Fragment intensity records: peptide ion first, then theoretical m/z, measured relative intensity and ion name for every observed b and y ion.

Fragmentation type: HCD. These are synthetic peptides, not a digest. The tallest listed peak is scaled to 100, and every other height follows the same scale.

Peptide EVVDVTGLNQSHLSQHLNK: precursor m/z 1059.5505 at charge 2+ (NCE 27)
229.118 26 b2
261.156 23 y2
374.240 32 y3
443.214 59 b4
511.299 34 y4
542.282 27 b5
639.357 17 y5
643.330 19 b6
726.389 58 y6
738.389 28 y13²⁺
788.913 28 y14²⁺
813.435 13 b8
838.447 100 y15²⁺
839.473 36 y7
872.934 20 b16²⁺
895.961 36 y16²⁺
927.478 12 b9
929.476 16 b17²⁺
945.495 26 y17²⁺
976.532 21 y8
986.498 29 b18²⁺
1063.564 25 y9
1305.666 44 y11
1392.712 23 b13
1418.750 15 y12
1475.771 40 y13
1576.819 58 y14

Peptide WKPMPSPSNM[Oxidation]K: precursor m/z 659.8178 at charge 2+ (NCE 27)
147.113 9 y1
315.182 29 b2
388.684 6 y7²⁺
495.223 3 y4
502.731 13 y9²⁺
543.275 1 b4
566.778 8 y10²⁺
592.276 7 y5
679.308 3 y6
776.361 29 y7
907.401 4 y8
1004.454 100 y9
1172.523 2 b10

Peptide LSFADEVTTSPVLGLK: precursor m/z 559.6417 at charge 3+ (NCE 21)
147.113 6 y1
201.123 100 b2
313.715 4 y6²⁺
317.218 5 y3
348.192 5 b3
357.231 1 y7²⁺
419.229 9 b4
430.302 2 y4
458.279 2 y9²⁺
507.813 1 y10²⁺
529.371 1 y5
534.256 9 b5
572.335 4 y11²⁺
626.424 9 y6
629.848 11 y12²⁺
663.298 26 b6
665.367 24 y13²⁺
713.456 9 y7
738.901 95 y14²⁺
762.367 10 b7
782.417 50 y15²⁺
814.503 18 y8
863.415 2 b8
915.551 29 y9
1014.619 6 y10
1143.662 2 y11